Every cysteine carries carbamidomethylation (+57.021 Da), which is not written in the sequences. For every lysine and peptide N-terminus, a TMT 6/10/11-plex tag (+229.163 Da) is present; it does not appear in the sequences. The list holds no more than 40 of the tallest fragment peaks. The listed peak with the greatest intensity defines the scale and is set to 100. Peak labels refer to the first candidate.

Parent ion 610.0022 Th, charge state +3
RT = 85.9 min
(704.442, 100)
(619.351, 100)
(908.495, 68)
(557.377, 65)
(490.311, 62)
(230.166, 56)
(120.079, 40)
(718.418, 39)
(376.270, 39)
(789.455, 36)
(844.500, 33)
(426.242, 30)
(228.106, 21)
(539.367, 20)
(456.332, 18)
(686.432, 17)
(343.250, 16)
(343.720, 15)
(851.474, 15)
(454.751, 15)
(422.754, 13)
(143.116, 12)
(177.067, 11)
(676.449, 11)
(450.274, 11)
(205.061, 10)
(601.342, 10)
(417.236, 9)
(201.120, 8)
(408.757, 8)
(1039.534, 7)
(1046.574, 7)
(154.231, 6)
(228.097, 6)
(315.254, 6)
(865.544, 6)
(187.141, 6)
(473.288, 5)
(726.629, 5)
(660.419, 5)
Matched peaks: 376.27 = y1, 490.31 = y2, 619.35 = y3, 718.42 = y4, 789.46 = y5, 343.25 = b1, 456.33 = b2, 557.38 = b3, 704.44 = b4, 851.47 = b5, 908.50 = b6, 1039.53 = b7, 473.29 = y2-NH3, 601.34 = y3-H2O, 539.37 = b3-H2O, 686.43 = b4-H2O, 844.50 = b6-CH4SO, 1046.57 = b8-CH4SO, 315.25 = a1, 676.45 = a4, 177.07 = int(M(+15.99)G-CO), 205.06 = int(M(+15.99)G), 120.08 = immonium F, 230.17 = intact tag
What it could be:
1. LLTFM(+15.99)GMAVENK - 99%
Error: -10.5 ppm | Bond coverage: 11 of 11 | Protein's organism: Mus musculus | Order not shown by the fragments: none

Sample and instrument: Species of origin: Mus musculus. Protein cleavage by trypsin. Note that the data were acquired on Orbitrap Exploris 240 with HCD fragmentation.